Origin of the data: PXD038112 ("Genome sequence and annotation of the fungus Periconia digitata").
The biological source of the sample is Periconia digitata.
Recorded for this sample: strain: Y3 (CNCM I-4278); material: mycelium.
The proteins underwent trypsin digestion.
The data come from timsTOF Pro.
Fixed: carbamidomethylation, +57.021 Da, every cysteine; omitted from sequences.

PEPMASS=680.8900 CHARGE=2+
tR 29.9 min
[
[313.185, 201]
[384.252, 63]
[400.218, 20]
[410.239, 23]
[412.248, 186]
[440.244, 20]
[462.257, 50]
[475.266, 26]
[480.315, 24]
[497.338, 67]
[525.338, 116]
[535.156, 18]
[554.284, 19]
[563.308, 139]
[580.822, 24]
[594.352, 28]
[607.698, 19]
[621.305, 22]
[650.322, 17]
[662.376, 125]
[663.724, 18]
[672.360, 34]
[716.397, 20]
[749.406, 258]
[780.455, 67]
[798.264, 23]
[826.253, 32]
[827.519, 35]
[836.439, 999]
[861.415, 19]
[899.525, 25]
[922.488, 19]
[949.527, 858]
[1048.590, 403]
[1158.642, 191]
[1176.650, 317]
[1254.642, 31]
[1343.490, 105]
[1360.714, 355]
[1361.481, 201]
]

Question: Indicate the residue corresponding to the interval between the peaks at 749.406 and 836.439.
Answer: The peaks are 87.033 apart, matching serine (S) with residue mass 87.032.

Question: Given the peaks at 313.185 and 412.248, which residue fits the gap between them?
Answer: A residue mass of 99.068, that of valine (V), matches the observed gap of 99.063.

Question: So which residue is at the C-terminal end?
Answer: That is arginine (R).

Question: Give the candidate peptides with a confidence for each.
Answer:
#1 IAQVISSVTSSLR, confident

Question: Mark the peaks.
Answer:
| m/z | ion |
|---|---|
| 313.185 | b3 |
| 412.248 | b4 |
| 462.257 | y4 |
| 475.266 | y9(2+) |
| 497.338 | a5 |
| 525.338 | b5 |
| 563.308 | y5 |
| 594.352 | b6-18 |
| 662.376 | y6 |
| 749.406 | y7 |
| 780.455 | b8-18 |
| 836.439 | y8 |
| 899.525 | b9 |
| 949.527 | y9 |
| 1048.590 | y10 |
| 1158.642 | y11-18 |
| 1176.650 | y11 |

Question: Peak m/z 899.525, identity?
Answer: The ion at m/z 899.525 is b9, corresponding to the first 9 residues (IAQVISSVT), charge 1+.

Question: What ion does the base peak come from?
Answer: m/z 836.439 = y8; the last 8 residues (SSVTSSLR), charge 1+.

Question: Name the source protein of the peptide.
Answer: Tubulin alpha chain (PDIGIT_LOCUS4591, A0A9W4UB85), residues 232 to 244.

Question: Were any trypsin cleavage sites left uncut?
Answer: No.